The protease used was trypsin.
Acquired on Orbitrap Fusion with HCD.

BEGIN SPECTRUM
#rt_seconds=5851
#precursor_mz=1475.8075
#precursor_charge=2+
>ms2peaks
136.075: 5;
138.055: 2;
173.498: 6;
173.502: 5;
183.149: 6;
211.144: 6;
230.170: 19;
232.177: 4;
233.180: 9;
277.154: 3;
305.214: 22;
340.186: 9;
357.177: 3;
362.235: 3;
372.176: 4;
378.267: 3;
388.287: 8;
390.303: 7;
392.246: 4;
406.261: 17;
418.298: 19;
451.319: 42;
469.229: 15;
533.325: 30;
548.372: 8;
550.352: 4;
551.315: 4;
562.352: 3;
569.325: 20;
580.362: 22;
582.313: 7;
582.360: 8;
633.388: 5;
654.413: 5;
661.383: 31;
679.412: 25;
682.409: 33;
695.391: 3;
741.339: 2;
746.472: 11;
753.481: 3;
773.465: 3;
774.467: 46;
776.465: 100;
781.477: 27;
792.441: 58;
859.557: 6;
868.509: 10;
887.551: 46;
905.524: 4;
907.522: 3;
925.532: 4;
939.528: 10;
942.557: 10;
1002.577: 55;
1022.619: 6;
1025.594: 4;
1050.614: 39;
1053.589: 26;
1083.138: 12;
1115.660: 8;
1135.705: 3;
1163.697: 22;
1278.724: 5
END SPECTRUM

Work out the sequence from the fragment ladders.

For precursor m/z 1475.8075 and charge 2+: neutral mass 2949.600 Da.

From the C-terminus, the y series, with water plus one proton (19.018) as its origin:
y1 451.319: +432.301 = K(+304.21)
y2 582.360: +131.041 = M
y3 679.412: +97.052 = P
y4 776.465: +97.053 = P
y5 939.528: +163.063 = Y
MH+ minus the last y ion: 2011.08 = residues not identified by this step

b ions in order from the N-terminus, measured from a proton (1.007):
b1 406.261: +405.254 = T with the terminal +304.21
b2 569.325: +163.064 = Y
b3 682.409: +113.084 = L/I
b4 781.477: +99.068 = V
b5 868.509: +87.032 = S
b6 925.532: +57.023 = G
b7 1053.589: +128.057 = Q

b 1053.589 plus y 939.528 differs from the neutral mass plus two protons by 958.50 = residues not identified by this step

The steps fix (+304.21)-TYLVSGQ[958.50]YPPMK(+304.21), where a mass stands for residues that they leave open. Each L may be isoleucine.

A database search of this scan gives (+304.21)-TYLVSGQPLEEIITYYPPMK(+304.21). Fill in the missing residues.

958.50: PLEEIITY, 958.501 by calculation
Total: 2949.606 Da calculated, 2949.600 Da from the precursor.

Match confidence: 99%
What each peak is:
* 451.319 = y1
* 582.360 = y2
* 679.412 = y3
* 776.465 = y4
* 939.528 = y5
* 406.261 = b1
* 569.325 = b2
* 682.409 = b3
* 781.477 = b4
* 868.509 = b5
* 925.532 = b6
* 1053.589 = b7
* 551.315 = b2-H2O
* 907.522 = b6-H2O
* 378.267 = a1
* 654.413 = a3
* 753.481 = a4
* 1025.594 = a7
* 340.186 = internal PLE
* 372.176 = internal LEE
* 469.229 = internal PLEE
* 582.313 = internal PLEEI
* 136.075 = immonium Y
* 305.214 = tag ion